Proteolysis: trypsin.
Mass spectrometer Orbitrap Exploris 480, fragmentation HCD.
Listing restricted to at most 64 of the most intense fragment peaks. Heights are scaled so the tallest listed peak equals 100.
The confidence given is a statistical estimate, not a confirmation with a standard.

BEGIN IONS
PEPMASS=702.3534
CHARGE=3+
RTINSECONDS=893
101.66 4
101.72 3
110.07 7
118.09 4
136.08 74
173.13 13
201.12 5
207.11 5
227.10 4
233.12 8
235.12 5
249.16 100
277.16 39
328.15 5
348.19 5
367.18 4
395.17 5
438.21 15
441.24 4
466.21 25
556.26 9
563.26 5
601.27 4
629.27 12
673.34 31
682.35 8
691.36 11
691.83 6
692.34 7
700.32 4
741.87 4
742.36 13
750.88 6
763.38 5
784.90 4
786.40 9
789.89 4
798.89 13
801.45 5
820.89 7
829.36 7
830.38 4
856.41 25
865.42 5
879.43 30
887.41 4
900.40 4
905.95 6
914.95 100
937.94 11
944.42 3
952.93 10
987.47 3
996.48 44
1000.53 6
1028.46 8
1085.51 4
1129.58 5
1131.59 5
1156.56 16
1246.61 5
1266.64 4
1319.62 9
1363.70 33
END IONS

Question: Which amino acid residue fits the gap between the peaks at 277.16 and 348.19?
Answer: The gap amounts to 71.03; the matching residue is alanine (A) at residue mass 71.04.

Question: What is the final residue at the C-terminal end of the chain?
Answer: Valine, V.

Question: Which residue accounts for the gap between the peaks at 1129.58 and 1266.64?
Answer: The residue matching the gap of 137.06 is histidine (H), residue mass 137.06.

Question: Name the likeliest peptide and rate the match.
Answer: IYAGEAHPHEAQKPETLDV - 0.99

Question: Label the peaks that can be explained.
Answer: 110.07 -> imm H, 118.09 -> y1, 136.08 -> imm Y, 227.10 -> internal PE, 233.12 -> y2, 235.12 -> internal HP, 249.16 -> a2, 277.16 -> b2, 328.15 -> internal PET, 348.19 -> b3, 395.17 -> internal GEAH, 441.24 -> internal PETL, 466.21 -> internal HEAQ, 556.26 -> internal PETLD, 563.26 -> internal PHEAQ, 673.34 -> y6, 682.35 -> y12^2, 691.36 -> internal PHEAQK, 741.87 -> y13-H2O^2, 742.36 -> b7, 750.88 -> y13^2, 786.40 -> y14^2, 801.45 -> y7, 820.89 -> b15-H2O^2, 879.43 -> y16^2, 905.95 -> y17-H2O^2, 914.95 -> y17^2, 987.47 -> y18-H2O^2, 996.48 -> y18^2, 1000.53 -> y9, 1129.58 -> y10, 1266.64 -> y11, 1363.70 -> y12

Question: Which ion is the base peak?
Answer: m/z 249.16 is assigned as a2, that is, the first 2 residues (IY), charge 1+, minus CO.